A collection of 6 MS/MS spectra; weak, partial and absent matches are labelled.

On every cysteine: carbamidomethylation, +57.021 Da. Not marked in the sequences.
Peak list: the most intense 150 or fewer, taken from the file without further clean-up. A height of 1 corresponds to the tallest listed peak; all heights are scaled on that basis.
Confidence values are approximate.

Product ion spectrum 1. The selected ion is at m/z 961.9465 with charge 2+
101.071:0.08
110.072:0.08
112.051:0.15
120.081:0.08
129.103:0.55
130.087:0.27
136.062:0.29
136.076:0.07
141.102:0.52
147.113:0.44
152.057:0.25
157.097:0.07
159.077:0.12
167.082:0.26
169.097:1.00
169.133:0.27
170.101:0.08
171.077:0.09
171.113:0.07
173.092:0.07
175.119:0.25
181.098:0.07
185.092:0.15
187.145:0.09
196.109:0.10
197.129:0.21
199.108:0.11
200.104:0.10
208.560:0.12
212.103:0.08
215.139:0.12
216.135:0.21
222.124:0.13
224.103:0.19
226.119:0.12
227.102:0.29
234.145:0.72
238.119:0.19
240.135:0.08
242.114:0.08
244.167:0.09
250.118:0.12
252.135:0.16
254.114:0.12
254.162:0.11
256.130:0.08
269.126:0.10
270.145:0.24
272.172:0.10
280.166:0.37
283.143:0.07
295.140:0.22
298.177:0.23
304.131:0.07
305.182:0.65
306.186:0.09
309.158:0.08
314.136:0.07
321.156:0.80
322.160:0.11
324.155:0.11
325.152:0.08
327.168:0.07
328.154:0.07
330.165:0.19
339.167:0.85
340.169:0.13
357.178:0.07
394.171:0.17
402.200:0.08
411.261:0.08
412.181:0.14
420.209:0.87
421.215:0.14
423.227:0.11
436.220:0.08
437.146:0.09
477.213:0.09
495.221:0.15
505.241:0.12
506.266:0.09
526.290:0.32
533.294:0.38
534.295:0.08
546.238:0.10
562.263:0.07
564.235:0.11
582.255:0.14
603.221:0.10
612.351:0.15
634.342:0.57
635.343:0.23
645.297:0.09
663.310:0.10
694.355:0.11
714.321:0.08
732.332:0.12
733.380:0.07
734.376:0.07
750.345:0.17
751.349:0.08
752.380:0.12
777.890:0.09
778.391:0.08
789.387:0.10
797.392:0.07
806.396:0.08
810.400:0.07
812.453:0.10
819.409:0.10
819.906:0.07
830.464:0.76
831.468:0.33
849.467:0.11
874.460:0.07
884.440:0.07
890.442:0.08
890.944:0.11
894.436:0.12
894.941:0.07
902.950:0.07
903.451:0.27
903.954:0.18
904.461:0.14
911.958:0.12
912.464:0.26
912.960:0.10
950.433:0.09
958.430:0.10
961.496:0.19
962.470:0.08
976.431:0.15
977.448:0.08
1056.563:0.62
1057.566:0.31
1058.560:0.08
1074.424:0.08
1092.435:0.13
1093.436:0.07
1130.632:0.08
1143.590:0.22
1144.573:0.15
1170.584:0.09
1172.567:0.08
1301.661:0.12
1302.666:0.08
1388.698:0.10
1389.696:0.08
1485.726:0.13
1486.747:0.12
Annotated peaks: none made
Call: no reliable match

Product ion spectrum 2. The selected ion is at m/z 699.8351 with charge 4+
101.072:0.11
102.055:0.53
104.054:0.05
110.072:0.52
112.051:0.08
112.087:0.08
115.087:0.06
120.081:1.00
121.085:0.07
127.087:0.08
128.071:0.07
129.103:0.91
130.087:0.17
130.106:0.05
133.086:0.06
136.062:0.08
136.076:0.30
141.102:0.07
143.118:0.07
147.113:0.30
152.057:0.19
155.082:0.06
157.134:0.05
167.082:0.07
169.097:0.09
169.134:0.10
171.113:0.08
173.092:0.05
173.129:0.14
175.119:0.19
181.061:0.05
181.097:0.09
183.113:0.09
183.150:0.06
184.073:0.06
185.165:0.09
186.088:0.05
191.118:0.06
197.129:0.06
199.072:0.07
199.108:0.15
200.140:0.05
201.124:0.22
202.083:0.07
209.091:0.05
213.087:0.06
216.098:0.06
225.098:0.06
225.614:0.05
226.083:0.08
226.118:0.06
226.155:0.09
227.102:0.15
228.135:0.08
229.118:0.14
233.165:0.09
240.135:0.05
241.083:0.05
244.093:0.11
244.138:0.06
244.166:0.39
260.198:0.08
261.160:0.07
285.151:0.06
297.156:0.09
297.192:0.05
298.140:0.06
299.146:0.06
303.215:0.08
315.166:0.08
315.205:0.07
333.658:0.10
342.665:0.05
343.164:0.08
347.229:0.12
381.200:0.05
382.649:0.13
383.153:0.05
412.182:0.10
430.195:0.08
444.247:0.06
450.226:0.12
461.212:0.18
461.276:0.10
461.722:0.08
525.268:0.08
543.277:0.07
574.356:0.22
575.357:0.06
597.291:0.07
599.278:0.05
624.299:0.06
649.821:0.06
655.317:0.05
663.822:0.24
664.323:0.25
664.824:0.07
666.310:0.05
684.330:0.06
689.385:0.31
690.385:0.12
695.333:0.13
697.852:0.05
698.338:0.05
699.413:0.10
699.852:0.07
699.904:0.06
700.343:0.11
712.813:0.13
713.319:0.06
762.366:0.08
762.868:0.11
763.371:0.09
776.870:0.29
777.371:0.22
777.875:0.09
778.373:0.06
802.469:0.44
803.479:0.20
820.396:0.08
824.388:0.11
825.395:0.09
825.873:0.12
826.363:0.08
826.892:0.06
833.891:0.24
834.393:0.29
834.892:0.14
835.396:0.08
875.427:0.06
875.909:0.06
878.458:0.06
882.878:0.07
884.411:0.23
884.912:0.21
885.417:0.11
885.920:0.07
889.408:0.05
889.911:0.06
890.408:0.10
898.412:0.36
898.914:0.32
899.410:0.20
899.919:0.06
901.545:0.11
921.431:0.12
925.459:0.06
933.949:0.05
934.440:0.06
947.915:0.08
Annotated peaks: none made
Call: unidentified

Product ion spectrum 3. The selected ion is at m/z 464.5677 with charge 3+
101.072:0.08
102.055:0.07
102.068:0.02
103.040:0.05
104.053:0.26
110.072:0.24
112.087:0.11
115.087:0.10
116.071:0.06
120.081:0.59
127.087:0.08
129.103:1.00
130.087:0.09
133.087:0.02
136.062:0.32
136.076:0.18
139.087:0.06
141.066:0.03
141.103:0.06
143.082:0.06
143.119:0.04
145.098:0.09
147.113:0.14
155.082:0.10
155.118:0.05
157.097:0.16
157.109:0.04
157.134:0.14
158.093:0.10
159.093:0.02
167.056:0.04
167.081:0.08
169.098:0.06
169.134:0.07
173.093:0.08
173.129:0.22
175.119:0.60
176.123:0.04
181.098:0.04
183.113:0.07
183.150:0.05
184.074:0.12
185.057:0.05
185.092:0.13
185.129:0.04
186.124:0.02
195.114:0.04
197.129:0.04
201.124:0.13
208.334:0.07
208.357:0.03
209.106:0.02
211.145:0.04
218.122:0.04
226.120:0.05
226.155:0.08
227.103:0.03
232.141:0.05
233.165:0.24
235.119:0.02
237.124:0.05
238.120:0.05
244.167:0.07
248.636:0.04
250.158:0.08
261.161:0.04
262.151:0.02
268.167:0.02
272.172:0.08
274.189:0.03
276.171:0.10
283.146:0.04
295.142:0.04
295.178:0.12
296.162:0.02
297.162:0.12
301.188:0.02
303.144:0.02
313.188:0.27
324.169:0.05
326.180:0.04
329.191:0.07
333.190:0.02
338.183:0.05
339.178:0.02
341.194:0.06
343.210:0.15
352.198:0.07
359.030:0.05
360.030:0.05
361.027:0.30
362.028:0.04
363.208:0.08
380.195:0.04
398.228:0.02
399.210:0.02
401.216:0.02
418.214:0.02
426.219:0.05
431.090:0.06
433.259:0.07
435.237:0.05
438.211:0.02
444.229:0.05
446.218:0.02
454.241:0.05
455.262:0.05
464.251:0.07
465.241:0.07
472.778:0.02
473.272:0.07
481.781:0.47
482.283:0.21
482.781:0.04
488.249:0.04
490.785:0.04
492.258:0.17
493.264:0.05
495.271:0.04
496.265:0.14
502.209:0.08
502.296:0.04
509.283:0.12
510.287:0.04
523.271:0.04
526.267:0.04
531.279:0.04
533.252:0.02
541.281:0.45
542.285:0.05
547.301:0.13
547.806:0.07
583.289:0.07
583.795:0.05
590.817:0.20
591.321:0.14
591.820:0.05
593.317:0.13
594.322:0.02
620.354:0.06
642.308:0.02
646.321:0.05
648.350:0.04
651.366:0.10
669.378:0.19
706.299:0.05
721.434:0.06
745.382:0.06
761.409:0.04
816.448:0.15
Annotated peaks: 104.053 -> immonium M, 112.087 -> immonium R-NH3, 157.109 -> y1-H2O, 158.093 -> y1-NH3, 159.093 -> y1-NH3 13C, 173.129 -> a2, 175.119 -> y1, 176.123 -> y1 13C, 183.113 -> b2-H2O, 201.124 -> b2, 326.180 -> y3-NH3, 341.194 -> internal PSR, 343.210 -> y3, 433.259 -> y8-H3PO4²⁺, 481.781 -> y9-H3PO4²⁺, 482.283 -> y9-H3PO4²⁺ 13C, 482.781 -> y9-H3PO4²⁺ 13C2, 509.283 -> y5-H3PO4, 510.287 -> y5-H3PO4 13C, 547.301 -> y10-H3PO4²⁺, 547.806 -> y10-H3PO4²⁺ 13C, 590.817 -> y11-H3PO4²⁺, 591.321 -> y11-H3PO4²⁺ 13C, 591.820 -> y11-H3PO4²⁺ 13C2
Call: LSMPSRIPS[Phospho]PAR
Certainty: probable
Modifications: phosphorylation on S9
Theoretical neutral mass: 1390.6792 Da
Share of listed intensity explained: 24%
Residues whose order the peaks leave open: L1-S2, M3-S9, P10-A11

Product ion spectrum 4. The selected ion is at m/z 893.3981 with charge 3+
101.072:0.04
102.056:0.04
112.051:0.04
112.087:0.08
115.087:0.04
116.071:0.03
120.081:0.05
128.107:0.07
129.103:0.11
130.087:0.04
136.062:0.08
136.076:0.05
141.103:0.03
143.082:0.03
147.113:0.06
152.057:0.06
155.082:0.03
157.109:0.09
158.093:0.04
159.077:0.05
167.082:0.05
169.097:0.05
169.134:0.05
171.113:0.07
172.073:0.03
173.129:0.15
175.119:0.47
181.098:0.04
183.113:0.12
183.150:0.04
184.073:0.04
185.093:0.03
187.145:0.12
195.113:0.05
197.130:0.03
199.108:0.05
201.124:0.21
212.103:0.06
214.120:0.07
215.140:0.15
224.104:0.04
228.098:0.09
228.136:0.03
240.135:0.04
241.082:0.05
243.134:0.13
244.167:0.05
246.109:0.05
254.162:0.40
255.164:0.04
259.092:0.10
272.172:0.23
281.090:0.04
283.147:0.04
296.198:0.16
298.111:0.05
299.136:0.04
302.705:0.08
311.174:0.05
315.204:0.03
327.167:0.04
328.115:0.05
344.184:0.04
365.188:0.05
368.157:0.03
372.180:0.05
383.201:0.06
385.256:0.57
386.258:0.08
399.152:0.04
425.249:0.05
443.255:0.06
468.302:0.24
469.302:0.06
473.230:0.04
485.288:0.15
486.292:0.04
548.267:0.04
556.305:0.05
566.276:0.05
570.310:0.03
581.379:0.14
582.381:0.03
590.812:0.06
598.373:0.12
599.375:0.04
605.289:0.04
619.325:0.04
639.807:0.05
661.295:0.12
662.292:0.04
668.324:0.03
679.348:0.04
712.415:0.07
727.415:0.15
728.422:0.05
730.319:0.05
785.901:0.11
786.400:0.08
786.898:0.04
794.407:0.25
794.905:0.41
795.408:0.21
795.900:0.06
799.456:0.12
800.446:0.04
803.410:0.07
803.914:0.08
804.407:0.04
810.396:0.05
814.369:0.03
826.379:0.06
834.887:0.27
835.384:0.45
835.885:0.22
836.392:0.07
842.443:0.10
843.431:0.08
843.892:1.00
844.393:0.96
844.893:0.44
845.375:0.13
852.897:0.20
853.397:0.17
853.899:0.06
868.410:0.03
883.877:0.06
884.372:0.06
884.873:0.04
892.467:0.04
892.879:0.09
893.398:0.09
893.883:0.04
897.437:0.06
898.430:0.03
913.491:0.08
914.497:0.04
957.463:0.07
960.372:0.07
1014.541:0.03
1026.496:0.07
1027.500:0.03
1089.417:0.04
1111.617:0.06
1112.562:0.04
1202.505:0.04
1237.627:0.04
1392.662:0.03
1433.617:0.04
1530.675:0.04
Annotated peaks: 102.056 -> immonium E, 112.087 -> immonium R-NH3, 157.109 -> y1-H2O, 158.093 -> y1-NH3, 173.129 -> a2, 175.119 -> y1, 183.113 -> b2-H2O, 201.124 -> b2, 228.098 -> internal SAS-H2O, 246.109 -> internal SAS, 296.198 -> b3-H2O, 344.184 -> internal TIE, 372.180 -> internal IEE, 385.256 -> y3, 386.258 -> y3 13C, 425.249 -> b4-H2O, 443.255 -> b4, 468.302 -> y4-H3PO4, 469.302 -> y4-H3PO4 13C, 473.230 -> internal TIEE, 548.267 -> y4-H2O, 556.305 -> y10-H3PO4²⁺, 566.276 -> y4, 581.379 -> y5-H3PO4, 582.381 -> y5-H3PO4 13C, 605.289 -> y10²⁺, 639.807 -> y11-H3PO4²⁺, 668.324 -> y12-H3PO4²⁺, 679.348 -> y5, 712.415 -> y6-H3PO4, 799.456 -> y7-H3PO4, 800.446 -> y7-H3PO4 13C, 810.396 -> y6, 893.398 -> precursor³⁺, 897.437 -> y7, 898.430 -> y7 13C, 913.491 -> y8-H3PO4, 914.497 -> y8-H3PO4 13C, 957.463 -> b10-H2O, 1014.541 -> y9-H3PO4, 1111.617 -> y10-H3PO4, 1392.662 -> y13-H3PO4, 1433.617 -> y12
Call: VTIEESASSAVNGGS[Phospho]PTNSMLT[Phospho]PIR
Certainty: probable
Modifications: phosphorylation on S15 and phosphorylation on T22
Theoretical neutral mass: 2677.1707 Da
Share of listed intensity explained: 27%
Residues whose order the peaks leave open: V1-T2, I3-E4, E5-G13, G14-S15, P16-N18, P23-I24

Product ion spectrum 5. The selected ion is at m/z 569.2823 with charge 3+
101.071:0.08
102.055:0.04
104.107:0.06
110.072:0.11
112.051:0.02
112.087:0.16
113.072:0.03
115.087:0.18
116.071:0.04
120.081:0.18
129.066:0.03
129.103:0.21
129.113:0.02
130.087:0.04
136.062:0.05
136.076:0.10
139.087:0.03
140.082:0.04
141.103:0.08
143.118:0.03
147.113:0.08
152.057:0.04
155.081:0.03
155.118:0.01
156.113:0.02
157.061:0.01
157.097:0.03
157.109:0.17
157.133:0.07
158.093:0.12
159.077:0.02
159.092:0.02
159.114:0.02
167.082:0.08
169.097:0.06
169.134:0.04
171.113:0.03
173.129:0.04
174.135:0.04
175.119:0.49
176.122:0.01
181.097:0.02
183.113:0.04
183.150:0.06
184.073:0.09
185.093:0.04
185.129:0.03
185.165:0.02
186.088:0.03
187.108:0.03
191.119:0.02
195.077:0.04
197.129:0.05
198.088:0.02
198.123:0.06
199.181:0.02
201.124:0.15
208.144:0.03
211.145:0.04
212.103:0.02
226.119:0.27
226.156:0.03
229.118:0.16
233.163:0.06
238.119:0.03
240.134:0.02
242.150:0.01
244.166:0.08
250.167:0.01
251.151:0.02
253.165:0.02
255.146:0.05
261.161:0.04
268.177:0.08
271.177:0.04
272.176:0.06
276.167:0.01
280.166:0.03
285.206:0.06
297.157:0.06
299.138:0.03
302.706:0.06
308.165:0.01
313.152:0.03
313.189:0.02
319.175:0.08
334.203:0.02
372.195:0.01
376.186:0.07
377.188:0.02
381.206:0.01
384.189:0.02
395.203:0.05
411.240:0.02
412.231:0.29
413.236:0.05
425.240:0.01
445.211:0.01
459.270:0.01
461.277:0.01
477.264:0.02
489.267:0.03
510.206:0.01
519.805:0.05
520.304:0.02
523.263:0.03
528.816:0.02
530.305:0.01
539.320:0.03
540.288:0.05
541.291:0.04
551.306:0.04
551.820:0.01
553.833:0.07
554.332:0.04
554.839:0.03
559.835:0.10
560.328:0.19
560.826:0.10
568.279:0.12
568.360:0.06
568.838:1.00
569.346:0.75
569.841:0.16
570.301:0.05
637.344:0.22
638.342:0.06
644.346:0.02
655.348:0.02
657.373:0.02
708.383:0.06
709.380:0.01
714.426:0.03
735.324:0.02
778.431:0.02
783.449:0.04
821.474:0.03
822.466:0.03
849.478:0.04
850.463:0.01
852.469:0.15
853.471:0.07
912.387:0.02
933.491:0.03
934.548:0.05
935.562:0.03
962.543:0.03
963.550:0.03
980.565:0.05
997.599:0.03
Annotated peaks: 101.071 -> immonium Q, 102.055 -> immonium E, 112.087 -> immonium R-NH3, 120.081 -> immonium F, 129.113 -> immonium R, 157.109 -> y1-H2O, 158.093 -> y1-NH3, 175.119 -> y1, 176.122 -> y1 13C, 201.124 -> a2, 229.118 -> b2, 297.157 -> internal PQA, 313.152 -> internal SPQ, 319.175 -> y6-H3PO4²⁺, 376.186 -> b3, 377.188 -> b3 13C, 384.189 -> internal SPQA, 412.231 -> y4-H3PO4, 413.236 -> y4-H3PO4 13C, 461.277 -> a4, 489.267 -> b4, 510.206 -> y4, 540.288 -> y5-H3PO4, 541.291 -> y5-H3PO4 13C, 637.344 -> y6-H3PO4, 638.342 -> y6-H3PO4 13C, 657.373 -> b6-H2O, 708.383 -> y7-H3PO4, 709.380 -> y7-H3PO4 13C, 735.324 -> y6, 933.491 -> y9-H3PO4
Call: VEFIVSPQAPQPAS[Phospho]R
Certainty: confident
Modifications: phosphorylation on S14
Theoretical neutral mass: 1704.8236 Da
Share of listed intensity explained: 28%
Residues whose order the peaks leave open: V1-E2, V5-A9, P10-Q11, P12-S14

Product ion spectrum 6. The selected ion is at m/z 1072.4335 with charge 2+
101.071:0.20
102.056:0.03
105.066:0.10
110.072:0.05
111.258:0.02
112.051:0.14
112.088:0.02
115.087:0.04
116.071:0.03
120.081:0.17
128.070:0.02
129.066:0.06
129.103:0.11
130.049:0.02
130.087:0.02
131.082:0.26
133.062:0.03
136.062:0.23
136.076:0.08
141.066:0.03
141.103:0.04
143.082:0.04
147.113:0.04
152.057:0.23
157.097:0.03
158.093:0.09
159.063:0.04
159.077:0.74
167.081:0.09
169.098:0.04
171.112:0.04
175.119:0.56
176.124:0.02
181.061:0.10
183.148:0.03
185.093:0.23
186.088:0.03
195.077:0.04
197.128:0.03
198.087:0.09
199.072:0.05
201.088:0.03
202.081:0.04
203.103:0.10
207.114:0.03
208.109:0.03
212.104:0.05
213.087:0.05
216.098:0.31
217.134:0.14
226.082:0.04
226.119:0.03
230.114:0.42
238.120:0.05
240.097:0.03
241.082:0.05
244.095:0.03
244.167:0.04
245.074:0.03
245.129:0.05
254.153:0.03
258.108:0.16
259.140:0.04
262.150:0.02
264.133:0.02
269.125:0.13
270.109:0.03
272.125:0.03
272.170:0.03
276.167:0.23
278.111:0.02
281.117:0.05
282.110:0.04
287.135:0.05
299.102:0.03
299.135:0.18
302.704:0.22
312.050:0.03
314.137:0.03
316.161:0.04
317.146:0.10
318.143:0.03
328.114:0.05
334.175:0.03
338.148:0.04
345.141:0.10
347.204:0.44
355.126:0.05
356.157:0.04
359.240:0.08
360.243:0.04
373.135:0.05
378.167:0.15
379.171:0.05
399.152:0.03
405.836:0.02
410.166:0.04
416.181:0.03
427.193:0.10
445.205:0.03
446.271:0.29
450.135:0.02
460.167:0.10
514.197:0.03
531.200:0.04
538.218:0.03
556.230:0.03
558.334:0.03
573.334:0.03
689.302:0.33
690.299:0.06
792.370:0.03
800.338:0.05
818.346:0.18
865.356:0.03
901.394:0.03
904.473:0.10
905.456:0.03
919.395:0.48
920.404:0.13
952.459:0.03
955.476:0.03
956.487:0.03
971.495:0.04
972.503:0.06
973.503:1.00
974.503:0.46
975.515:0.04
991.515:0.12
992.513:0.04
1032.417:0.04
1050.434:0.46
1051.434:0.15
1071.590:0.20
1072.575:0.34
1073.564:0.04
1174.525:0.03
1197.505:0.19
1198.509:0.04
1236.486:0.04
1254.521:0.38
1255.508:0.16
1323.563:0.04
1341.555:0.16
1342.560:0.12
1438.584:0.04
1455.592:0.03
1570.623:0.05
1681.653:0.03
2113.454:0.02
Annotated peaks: 101.071 -> immonium Q, 102.056 -> immonium E, 112.088 -> immonium R-NH3, 115.087 -> internal AA-CO, 120.081 -> immonium F, 131.082 -> a2, 136.076 -> immonium Y, 141.066 -> b2-H2O, 143.082 -> internal AA, 158.093 -> y1-NH3, 159.077 -> b2, 171.112 -> internal VA, 175.119 -> y1, 176.124 -> y1 13C, 198.087 -> internal SQ-H2O, 202.081 -> internal NS, 212.104 -> b3-H2O, 216.098 -> internal SQ, 230.114 -> b3, 240.097 -> internal QE-H2O, 245.074 -> internal ED, 258.108 -> internal QE, 259.140 -> y2-NH3, 269.125 -> internal ASQ-H2O, 276.167 -> y2, 287.135 -> internal ASQ, 299.135 -> b4-H2O, 317.146 -> b4, 318.143 -> b4 13C, 345.141 -> internal SQE, 347.204 -> y3, 355.126 -> internal QED-H2O, 373.135 -> internal QED, 416.181 -> internal ASQE, 427.193 -> b5-H2O, 445.205 -> b5, 446.271 -> y4, 460.167 -> internal SQED, 689.302 -> y5, 690.299 -> y5 13C, 800.338 -> y6-H2O, 818.346 -> y6, 919.395 -> y7, 920.404 -> y7 13C, 1032.417 -> y8-H2O, 1050.434 -> y8, 1051.434 -> y8 13C, 1197.505 -> y9, 1198.509 -> y9 13C, 1254.521 -> y10, 1255.508 -> y10 13C, 1341.555 -> y11, 1342.560 -> y11 13C, 1570.623 -> y13, 1681.653 -> y14-H2O
Call: SAASQEDNSGFMTEY[Phospho]VATR
Certainty: confident
Modifications: phosphorylation on Y15
Theoretical neutral mass: 2142.8565 Da
Share of listed intensity explained: 55%
Residues whose order the peaks leave open: S1-A2, D7-N8

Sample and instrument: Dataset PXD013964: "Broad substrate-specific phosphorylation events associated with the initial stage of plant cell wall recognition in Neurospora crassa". Species: Neurospora crassa. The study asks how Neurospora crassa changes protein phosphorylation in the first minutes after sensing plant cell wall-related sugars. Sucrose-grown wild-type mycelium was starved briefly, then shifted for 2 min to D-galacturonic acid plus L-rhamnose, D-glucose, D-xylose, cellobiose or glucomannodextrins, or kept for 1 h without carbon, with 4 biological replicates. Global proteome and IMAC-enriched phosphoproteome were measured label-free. Mass spectrometer used: Q Exactive.